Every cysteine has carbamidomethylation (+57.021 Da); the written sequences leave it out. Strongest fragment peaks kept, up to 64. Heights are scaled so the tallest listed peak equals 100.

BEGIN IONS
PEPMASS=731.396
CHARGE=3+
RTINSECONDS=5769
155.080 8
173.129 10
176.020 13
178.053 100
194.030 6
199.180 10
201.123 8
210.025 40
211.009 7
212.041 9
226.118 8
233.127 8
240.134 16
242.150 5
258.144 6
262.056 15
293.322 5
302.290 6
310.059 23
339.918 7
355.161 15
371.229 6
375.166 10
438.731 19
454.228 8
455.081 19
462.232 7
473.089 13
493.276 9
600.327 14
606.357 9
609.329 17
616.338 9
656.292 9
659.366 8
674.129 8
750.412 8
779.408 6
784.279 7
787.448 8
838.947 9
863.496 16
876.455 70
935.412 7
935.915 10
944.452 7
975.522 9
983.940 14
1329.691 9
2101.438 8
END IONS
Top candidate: EKLLEHLPQEVPYNVQQK, probability 90%
Modified residues: none; Share of listed intensity explained: 35%; Neutral mass: 2191.166 Da; Order taken from the database: E1-K2, L4-H6, P8-E10, N14-K18
Interpreted peaks:
* 240.134 = b2-H2O+
* 258.144 = b2+
* 355.161 = internal PQE
* 371.229 = b3+
* 375.166 = internal PYN
* 438.731 = y7++
* 454.228 = internal PQEV
* 493.276 = internal LLEH
* 600.327 = b10-H2O++
* 609.329 = b10++
* 616.338 = y5+
* 750.412 = b6+
* 779.408 = y6+
* 863.496 = b7+
* 876.455 = y7+
* 975.522 = y8+

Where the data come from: Organisms in this study: Homo sapiens and Mus musculus. Enzymatic digestion was performed using trypsin. Mass spectrometer: Q Exactive.